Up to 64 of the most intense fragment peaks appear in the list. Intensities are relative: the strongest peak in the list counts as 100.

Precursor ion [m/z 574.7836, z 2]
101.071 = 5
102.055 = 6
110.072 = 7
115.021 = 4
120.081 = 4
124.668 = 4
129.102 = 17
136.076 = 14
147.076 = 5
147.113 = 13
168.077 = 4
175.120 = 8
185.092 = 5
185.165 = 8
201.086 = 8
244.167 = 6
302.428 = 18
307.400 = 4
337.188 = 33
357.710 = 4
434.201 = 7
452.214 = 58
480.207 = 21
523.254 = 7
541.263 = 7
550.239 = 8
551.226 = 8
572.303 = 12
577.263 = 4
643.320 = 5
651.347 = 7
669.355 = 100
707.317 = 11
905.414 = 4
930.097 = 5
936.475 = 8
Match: DPN(-17.03)GLPPEAQK
Est. probability: 35%
Other contenders: none in contention
Measured neutral mass: 1147.553 Da
Matched peaks: {"669.355": "y6", "452.214": "a5", "480.207": "b5", "129.102": "y1-H2O", "147.113": "y1", "572.303": "y5", "936.475": "y9", "651.347": "y6-H2O", "523.254": "int PPEAQ", "102.055": "E immonium", "101.071": "Q immonium", "185.092": "a2", "577.263": "b6"}

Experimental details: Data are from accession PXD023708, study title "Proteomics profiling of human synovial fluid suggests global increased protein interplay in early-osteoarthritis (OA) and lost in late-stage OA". Taxonomy: Homo sapiens. Sample conditions: material: synovial fluid; clinical group: knee osteoarthritis. The proteins were cleaved with trypsin. Data were collected with HCD fragmentation on Q Exactive HF-X.